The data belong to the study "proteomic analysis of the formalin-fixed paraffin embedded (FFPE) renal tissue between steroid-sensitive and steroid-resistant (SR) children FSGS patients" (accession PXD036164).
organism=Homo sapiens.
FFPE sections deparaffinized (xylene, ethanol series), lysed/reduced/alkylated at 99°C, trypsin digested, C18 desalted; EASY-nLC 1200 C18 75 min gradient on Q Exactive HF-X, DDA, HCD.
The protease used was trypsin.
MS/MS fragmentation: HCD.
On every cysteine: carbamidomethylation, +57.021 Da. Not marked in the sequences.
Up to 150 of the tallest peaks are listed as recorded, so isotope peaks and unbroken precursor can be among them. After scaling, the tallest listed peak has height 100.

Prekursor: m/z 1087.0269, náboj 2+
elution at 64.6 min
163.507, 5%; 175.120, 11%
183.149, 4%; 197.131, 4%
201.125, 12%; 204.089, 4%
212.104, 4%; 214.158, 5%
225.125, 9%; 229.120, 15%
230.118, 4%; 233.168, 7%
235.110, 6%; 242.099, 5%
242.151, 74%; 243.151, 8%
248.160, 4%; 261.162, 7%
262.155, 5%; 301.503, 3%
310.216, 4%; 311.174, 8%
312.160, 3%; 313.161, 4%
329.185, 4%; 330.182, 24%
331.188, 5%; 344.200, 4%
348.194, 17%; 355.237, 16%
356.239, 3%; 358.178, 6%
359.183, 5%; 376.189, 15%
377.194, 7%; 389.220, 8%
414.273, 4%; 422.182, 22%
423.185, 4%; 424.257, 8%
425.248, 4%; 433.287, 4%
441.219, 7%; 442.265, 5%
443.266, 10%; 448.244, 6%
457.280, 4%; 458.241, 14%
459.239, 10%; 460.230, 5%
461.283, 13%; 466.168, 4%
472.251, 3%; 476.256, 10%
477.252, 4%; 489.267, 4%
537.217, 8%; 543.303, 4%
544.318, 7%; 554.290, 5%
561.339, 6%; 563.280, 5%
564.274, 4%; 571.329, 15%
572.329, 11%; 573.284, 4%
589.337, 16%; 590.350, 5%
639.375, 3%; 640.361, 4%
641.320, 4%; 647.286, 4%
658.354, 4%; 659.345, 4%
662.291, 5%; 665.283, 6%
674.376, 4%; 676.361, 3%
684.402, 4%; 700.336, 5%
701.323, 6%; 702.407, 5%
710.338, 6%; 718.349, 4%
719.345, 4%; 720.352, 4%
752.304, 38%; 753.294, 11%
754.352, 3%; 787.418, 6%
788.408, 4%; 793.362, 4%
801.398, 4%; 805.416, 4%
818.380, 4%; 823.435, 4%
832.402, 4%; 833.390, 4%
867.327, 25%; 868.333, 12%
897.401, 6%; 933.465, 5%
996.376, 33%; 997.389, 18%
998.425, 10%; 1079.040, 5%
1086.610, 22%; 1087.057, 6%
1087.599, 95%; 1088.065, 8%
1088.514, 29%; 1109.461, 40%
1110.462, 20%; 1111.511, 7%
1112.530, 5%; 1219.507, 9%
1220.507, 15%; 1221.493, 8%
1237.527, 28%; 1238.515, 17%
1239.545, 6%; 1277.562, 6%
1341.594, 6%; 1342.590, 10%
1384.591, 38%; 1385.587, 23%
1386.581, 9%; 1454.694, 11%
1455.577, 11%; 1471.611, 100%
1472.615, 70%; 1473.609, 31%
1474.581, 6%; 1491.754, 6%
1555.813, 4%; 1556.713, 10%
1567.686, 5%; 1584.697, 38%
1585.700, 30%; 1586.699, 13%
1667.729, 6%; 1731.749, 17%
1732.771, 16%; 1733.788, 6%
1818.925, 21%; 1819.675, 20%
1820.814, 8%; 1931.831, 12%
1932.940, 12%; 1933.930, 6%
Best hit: LQLSFISFQLEDSQDCSR
Probability: 99%
Error: +10.8 ppm
Cleavages seen: 16 of 17
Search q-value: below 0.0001
Taxon: Homo sapiens
Stretches of unproven order: L1-Q2
Peak assignments: 175.120 [y1]; 201.125 [internal-LS]; 214.158 [a2]; 225.125 [b2-NH3]; 233.168 [internal-FI-CO]; 235.110 [internal-SF]; 242.151 [b2]; 261.162 [internal-FI]; 262.155 [y2]; 311.174 [internal-QLS-H2O]; 329.185 [internal-QLS]; 330.182 [internal-LSF-H2O]; 331.188 [internal-LSF-H2O+i]; 348.194 [internal-LSF]; 355.237 [b3]; 356.239 [b3+i]; 389.220 [internal-FQL]; 414.273 [a4]; 422.182 [y3]; 423.185 [y3+i]; 424.257 [b4-H2O]; 425.248 [b4-NH3]; 442.265 [b4]; 476.256 [internal-QLSF]; 537.217 [y4]; 561.339 [a5]; 571.329 [b5-H2O]; 572.329 [b5-H2O+i]; 589.337 [b5]; 665.283 [y5]; 684.402 [b6-H2O]; 702.407 [b6]; 752.304 [y6]; 867.327 [y7]; 868.333 [y7+i]; 996.376 [y8]; 1109.461 [y9]; 1110.462 [y9+i]; 1219.507 [y10-H2O]; 1220.507 [y10-NH3]; 1237.527 [y10]; 1384.591 [y11]; 1385.587 [y11+i]; 1386.581 [y11+2i]; 1471.611 [y12]; 1472.615 [y12+i]; 1473.609 [y12+2i]; 1491.754 [b13-NH3]; 1567.686 [y13-NH3]; 1584.697 [y13]; 1585.700 [y13+i]; 1586.699 [y13+2i]; 1731.749 [y14]